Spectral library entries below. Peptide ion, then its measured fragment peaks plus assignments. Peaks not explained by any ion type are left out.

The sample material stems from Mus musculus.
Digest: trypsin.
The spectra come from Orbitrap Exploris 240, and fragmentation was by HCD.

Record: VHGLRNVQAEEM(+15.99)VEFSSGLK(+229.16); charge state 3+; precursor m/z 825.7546
BEGIN PEAKS
- 110.070 <271> = imm(H)
- 120.079 <197> = imm(F)
- 209.137 <110> = a2
- 230.167 <301> = tag ion
- 237.131 <441> = b2
- 376.270 <696> = y1
- 388.723 <107> = b7++
- 452.753 <109> = b8++
- 488.270 <228> = b9++
- 489.352 <208> = y2
- 546.373 <450> = y3
- 552.791 <276> = b10++
- 617.309 <419> = b11++
- 633.402 <492> = y4
- 677.371 <142> = b6
- 690.829 <116> = b12++
- 702.420 <91> = y5-H2O
- 720.433 <999> = y5
- 776.441 <167> = b7
- 867.499 <680> = y6
- 904.496 <416> = b8
- 947.539 <154> = a9
- 975.530 <134> = b9
- 978.527 <112> = y7-H2O
- 996.539 <457> = y7
- 1076.578 <185> = a10
- 1095.608 <150> = y8
- 1104.572 <343> = b10
- 1233.617 <255> = b11
END PEAKS
Estimated probability: 99%